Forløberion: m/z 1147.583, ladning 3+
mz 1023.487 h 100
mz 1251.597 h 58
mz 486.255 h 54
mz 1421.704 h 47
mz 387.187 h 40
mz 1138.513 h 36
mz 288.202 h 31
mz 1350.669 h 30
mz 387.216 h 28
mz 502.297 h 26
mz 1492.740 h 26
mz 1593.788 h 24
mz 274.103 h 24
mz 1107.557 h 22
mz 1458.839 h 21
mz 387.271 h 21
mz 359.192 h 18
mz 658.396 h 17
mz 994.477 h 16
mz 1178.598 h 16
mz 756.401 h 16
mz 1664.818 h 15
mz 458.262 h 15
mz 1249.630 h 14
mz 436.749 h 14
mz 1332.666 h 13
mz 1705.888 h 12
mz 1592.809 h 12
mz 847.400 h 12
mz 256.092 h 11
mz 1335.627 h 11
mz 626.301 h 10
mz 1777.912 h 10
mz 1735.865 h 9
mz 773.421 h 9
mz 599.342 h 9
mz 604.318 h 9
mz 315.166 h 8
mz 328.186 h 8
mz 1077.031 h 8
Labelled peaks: y2 288.202; y3 387.271; y4 502.297; y5 658.396; y6 773.421; y6++ 387.216; y7++ 436.749; y8 1023.487; y9 1138.513; y10 1251.597; y10++ 626.301; y11 1350.669; y12 1421.704; y13 1492.740; y14 1593.788; y15 1664.818; y16 1735.865; b3 274.103; b4 387.187; b5 486.255; b6 599.342; b15 1592.809; b16 1705.888; y6-NH3 756.401; y11-H2O 1332.666; b3-H2O 256.092; a4 359.192; a5 458.262; internal AATA 315.166; internal DIV 328.186; internal PGVHNV 604.318
Peptide: ASDIVIPGVHNVENFLAATAAVIDC(+47.98)VDRDVIR
Confidence in the match: high
Mods: trioxidation on C25
Molecular formula: C148H242N42O50S
Intensity explained: 85%
From protein: UDP-N-acetylmuramoylalanine--D-glutamate ligase (murD, A3DE94)
Protein positions: 278-309
Measured neutral mass: 3439.727 Da
Order not shown by the fragments: A1-D3, P7-F15, I31-R32

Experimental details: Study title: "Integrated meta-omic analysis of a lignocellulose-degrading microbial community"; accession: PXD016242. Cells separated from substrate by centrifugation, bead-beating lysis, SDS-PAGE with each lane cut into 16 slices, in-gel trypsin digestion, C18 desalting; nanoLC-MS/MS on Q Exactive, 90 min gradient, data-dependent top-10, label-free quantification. Sample conditions: organism: SEM1b microbial consortium (Ruminiclostridium thermocellum, Coprothermobacter proteolyticus, Methanothermobacter thermautotrophicus and others); material: cells from culture; medium: spruce cellulose medium; time: 18 h. The sample was digested using trypsin. Acquisition: HCD on Q Exactive.